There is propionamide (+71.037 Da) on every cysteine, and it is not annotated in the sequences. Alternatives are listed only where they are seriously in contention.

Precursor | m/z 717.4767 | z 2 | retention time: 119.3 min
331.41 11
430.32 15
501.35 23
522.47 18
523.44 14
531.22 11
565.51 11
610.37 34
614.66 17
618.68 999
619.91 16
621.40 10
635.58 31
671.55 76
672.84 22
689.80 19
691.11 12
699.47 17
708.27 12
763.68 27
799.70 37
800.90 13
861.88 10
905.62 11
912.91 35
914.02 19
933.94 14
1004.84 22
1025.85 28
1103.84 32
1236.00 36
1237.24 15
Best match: VVPILLQGLAVLAK, probability 99%
Mods: none
Elemental formula: C69H124N16O16
Monoisotopic mass: 1432.9381 Da
Share of listed intensity explained: 82%
Cleavages seen: 7 of 13
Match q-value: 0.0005
Protein's organism: Homo sapiens
Measured neutral mass: 1432.939 Da
Peak labels:
331.41 11 y3
430.32 15 n/a
501.35 23 n/a
522.47 18 n/a
523.44 14 n/a
531.22 11 n/a
565.51 11 n/a
610.37 34 n/a
614.66 17 n/a
618.68 999 y12^2
619.91 16 n/a
621.40 10 n/a
635.58 31 b6
671.55 76 y7
672.84 22 n/a
689.80 19 n/a
691.11 12 n/a
699.47 17 n/a
708.27 12 n/a
763.68 27 b7
799.70 37 y8
800.90 13 y8 13C
861.88 10 n/a
905.62 11 n/a
912.91 35 y9
914.02 19 y9 13C
933.94 14 n/a
1004.84 22 b10
1025.85 28 y10
1103.84 32 b11
1236.00 36 y12
1237.24 15 n/a

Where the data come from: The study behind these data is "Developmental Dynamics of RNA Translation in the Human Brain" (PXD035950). The sample material stems from Homo sapiens. Recorded for this sample: material: neurons. Protein digestion was performed with trypsin. The instrument in this experiment was LTQ Orbitrap Velos; ions were fragmented by CID. The fragment scans are low resolution (about ±0.5 m/z).